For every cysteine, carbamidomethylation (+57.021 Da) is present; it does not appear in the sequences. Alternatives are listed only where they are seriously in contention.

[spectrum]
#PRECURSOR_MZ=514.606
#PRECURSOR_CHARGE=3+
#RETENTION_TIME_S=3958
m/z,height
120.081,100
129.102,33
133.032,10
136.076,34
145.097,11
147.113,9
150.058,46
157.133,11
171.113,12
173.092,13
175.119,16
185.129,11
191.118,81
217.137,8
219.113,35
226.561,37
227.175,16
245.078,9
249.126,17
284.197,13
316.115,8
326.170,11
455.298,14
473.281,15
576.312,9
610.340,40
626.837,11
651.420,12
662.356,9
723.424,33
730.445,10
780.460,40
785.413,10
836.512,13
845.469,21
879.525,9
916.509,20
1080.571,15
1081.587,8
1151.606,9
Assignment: AFATADEILHQAVR
Match confidence: 0.99
Alternatives: none found
PTMs: none
Calculated monoisotopic mass: 1540.7998 Da
Backbone bonds with an ion: 9 of 13
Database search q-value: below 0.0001
Protein: Cell division protein FtsZ (ftsZ, H9UAH5)
Species: Fervidobacterium pennivorans
Measured neutral mass: 1540.796 Da
Stretches of unproven order: A1-F2, D6-E7, Q11-V13
Annotation:
imm F: 120.081
a2: 191.118
y5: 610.340
b2: 219.113
y6: 723.424
int(IL): 227.175
y1: 175.119
y4: 473.281
y9: 1080.571
y7: 836.512
int(AT): 173.092
int(AV): 171.113
int(AT-CO): 145.097
y11(2+): 626.837
y10: 1151.606
y10(2+): 576.312
int(DE): 245.078
y12(2+): 662.356
int(ADE): 316.115

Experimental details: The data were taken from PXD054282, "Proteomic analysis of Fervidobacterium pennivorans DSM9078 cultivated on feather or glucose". The sample was obtained from Fervidobacterium pennivorans DSM 9078. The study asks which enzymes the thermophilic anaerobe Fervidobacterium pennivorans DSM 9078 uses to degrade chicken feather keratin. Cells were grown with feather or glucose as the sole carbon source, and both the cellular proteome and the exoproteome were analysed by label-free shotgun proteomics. Digestion was done with trypsin. The experiment used Orbitrap Exploris 480 as its mass spectrometer.